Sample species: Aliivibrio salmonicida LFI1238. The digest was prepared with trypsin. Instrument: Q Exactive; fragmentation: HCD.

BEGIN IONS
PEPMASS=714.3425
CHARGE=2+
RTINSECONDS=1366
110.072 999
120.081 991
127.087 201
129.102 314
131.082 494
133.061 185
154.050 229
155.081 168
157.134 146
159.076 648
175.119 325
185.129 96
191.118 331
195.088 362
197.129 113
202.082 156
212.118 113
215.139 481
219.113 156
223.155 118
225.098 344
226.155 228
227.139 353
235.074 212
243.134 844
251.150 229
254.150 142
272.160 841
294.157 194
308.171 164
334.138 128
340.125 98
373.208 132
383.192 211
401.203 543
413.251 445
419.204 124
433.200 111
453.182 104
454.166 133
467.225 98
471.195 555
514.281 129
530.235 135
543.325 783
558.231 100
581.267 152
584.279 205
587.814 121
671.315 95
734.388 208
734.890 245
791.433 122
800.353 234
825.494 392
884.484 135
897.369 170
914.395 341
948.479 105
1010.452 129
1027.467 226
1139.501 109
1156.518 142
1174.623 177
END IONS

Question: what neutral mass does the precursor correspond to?
First m/z − 1.00728, then × 2: 1426.670 Da.

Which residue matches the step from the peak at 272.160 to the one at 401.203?
Gap: 129.043 | Match: glutamate (E) | Residue mass: 129.043

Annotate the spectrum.
y1 at 133.061 | y3 at 334.138 | y4 at 471.195 | y5 at 584.279 | y7 at 800.353 | y8 at 914.395 | y10 at 1156.518 | b2 at 159.076 | b3 at 272.160 | b4 at 401.203 | y4-H2O at 453.182 | y4-NH3 at 454.166 | y8-NH3 at 897.369 | y9-NH3 at 1010.452 | y10-NH3 at 1139.501 | b3-H2O at 254.150 | b4-H2O at 383.192 | a2 at 131.082 | a4 at 373.208 | int. SELH at 467.225 | immonium H at 110.072

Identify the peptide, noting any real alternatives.
SAIELNSELHSNN (prob. 99%)
Apparently also in the isolation window: FADSHLGHVFSDGPKPTGLR, 3+, precursor 713.36. Ions: y1 at 175.119 | b2 at 219.113 | y5 at 543.325 | b5 at 558.231 | b6 at 671.315 | y8 at 825.494 | y11 at 1174.623